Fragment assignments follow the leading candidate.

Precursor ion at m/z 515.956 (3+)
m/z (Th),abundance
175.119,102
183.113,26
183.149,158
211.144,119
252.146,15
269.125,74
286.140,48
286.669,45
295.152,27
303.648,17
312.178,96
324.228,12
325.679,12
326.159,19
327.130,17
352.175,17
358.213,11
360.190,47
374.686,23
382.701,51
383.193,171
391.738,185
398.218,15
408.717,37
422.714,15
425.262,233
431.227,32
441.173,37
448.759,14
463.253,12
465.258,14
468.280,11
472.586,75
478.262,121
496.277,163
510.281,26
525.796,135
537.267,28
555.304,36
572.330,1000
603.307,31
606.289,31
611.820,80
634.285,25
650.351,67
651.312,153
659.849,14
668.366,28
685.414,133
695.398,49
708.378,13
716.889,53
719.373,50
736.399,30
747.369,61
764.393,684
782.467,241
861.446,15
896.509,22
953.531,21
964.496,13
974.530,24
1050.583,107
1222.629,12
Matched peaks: 572.330 (y4), 764.393 (b7), 782.467 (y6), 425.262 (y3), 391.738 (y6++), 383.193 (internal-PLD(cam)), 496.277 (b4), 183.149 (a2), 651.312 (internal-PLD(cam)PGN), 525.796 (y9++), 685.414 (y5), 478.262 (b4-H2O), 211.144 (b2), 1050.583 (y9), 175.119 (y1), 312.178 (y2), 611.820 (y10++), 269.125 (internal-PGN), 650.351 (b6), 747.369 (b7-NH3), 716.889 (y12++), 286.140 (internal-LD(cam)), 286.669 (y4++), 441.173 (internal-D(cam)PGN), 555.304 (y4-NH3), 603.307 (y10-NH3++), 736.399 (a7), 668.366 (y11++), 537.267 (internal-PLD(cam)PG), 295.152 (y2-NH3), 510.281 (p-NH3+++), 974.530 (b9), 896.509 (y7), 953.531 (y8), 327.130 (internal-D(cam)PG), 398.218 (internal-FLH), 861.446 (b8), 448.759 (y7++), 659.849 (y11-NH3++), 708.378 (y12-NH3++), 1222.629 (y10), 324.228 (b3), 358.213 (internal-PLF), 468.280 (a4)
Likeliest peptide: LPLD(cam)PGNPLFLHR
How sure: 90%
Theoretical neutral mass: 1544.8463 Da; Bonds covered: 12 of 12; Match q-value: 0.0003; Neutral mass: 1544.846 Da

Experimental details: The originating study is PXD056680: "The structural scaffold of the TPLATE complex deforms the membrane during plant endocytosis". Sample: Arabidopsis thaliana. The study determines the structure and flexibility of the plant TPLATE endocytic complex by integrative structural approaches including crosslinking mass spectrometry. The sample was digested using trypsin.